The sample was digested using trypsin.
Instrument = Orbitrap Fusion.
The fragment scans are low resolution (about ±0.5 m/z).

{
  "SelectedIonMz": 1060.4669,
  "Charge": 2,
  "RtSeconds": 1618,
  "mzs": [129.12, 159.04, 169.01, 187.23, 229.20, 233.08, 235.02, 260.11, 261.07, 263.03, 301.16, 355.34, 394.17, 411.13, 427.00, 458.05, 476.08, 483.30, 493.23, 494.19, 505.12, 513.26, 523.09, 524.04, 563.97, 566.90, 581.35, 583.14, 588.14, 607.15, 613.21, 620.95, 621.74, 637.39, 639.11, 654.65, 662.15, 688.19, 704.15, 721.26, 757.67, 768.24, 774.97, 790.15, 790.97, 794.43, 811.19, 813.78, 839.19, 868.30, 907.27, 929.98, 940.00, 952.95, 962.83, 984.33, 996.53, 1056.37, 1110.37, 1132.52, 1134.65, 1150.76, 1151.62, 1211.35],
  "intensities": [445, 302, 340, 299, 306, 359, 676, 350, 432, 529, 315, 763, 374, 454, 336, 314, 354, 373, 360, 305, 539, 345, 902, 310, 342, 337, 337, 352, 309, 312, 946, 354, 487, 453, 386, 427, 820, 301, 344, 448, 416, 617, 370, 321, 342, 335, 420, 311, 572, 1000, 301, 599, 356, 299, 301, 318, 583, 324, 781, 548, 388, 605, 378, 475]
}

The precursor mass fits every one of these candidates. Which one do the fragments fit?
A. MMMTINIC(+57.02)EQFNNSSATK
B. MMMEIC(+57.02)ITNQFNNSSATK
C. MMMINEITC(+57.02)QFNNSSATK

B, i.e. MMMEIC(+57.02)ITNQFNNSSATK.

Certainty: 0.99
Fragment ions: 493.23: y5; 607.15: y6; 721.26: y7; 868.30: y8; 996.53: y9; 1110.37: y10; 1211.35: y11; 263.03: b2; 394.17: b3; 523.09: b4; 505.12: b4-18; 235.02: a2; 524.04: b4 iso1